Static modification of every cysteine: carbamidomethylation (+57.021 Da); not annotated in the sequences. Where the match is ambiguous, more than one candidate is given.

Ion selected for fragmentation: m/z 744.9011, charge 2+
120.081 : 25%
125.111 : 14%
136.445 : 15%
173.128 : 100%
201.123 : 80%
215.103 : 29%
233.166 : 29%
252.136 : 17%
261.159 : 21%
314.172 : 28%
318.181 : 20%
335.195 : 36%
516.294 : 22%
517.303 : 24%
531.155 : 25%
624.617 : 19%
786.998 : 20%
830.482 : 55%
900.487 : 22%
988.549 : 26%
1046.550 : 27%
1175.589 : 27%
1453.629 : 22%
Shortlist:
1. SLLEDTPVWITSK, probability 0.90
Chemical formula: C68H109N15O22 | Precursor mass error: +0.3 ppm | Share of listed intensity explained: 46% | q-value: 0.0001 | Species: Trichoplusia ni
Matched peaks: 335.20 y3 | 830.48 y7 | 1046.55 y9 | 1175.59 y10 | 201.12 b2 | 173.13 a2

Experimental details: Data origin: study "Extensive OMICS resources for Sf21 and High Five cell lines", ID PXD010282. Species in the dataset: Spodoptera frugiperda and Trichoplusia ni. Experimental condition: strain: High Five; material: cells; extract: tryptic peptides, high pH reversed-phase prefractionated; method: MaxQuant Andromeda peak list, HCD FTMS. The protease used was trypsin. The peak lists were processed by MaxQuant, which moves fragments of known charge to their 1+ m/z.